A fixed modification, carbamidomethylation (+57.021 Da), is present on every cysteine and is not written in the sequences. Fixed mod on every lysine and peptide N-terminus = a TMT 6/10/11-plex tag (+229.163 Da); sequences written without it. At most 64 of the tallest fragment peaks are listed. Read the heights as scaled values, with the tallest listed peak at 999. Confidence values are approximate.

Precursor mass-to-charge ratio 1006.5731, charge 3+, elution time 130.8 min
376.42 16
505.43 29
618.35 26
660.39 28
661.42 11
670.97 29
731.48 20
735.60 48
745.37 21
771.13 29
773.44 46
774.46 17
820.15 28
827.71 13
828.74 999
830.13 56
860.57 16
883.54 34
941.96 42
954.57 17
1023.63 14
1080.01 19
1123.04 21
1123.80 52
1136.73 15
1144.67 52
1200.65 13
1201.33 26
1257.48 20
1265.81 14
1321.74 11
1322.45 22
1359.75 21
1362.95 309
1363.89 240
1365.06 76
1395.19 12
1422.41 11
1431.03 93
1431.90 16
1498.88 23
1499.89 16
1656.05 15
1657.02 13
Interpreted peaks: 505.43 -> y2; 618.35 -> y3; 1362.95 -> y9; 1123.04 -> y15++; 1359.75 -> y20++; 660.39 -> b5; 773.44 -> b6; 670.97 -> b9++; 735.60 -> b10++; 771.13 -> b11++; 1656.05 -> b12; 828.74 -> b12++; 941.96 -> b14++; 1257.48 -> b19++; 661.42 -> b5 isotope; 774.46 -> b6 isotope; 1363.89 -> y9 isotope; 1657.02 -> b12 isotope
Best hit: ASTGNIPLKEADPELYEIIEK
Assignment confidence: 0.99
Modified residues: only the fixed ones | Monoisotopic mass: 3016.6941 Da | Mass error: +1.1 ppm | Bonds covered: 10 of 20 | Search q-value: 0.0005 | Taxon: Paratrimastix pyriformis | Residues the ladder does not order: S2-N5, P7-K9, P13-E14, L15-I18, E20-K21

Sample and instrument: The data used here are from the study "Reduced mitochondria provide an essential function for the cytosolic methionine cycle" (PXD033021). Organism(s): Paratrimastix pyriformis. Sample conditions: material: cells; tmt channels: differential centrifugation subcellular fractions (LOPIT). Peptides were produced with trypsin as the protease. The instrument was Orbitrap Fusion, and the fragmentation method was CID. The fragment scans are low resolution (about ±0.5 m/z).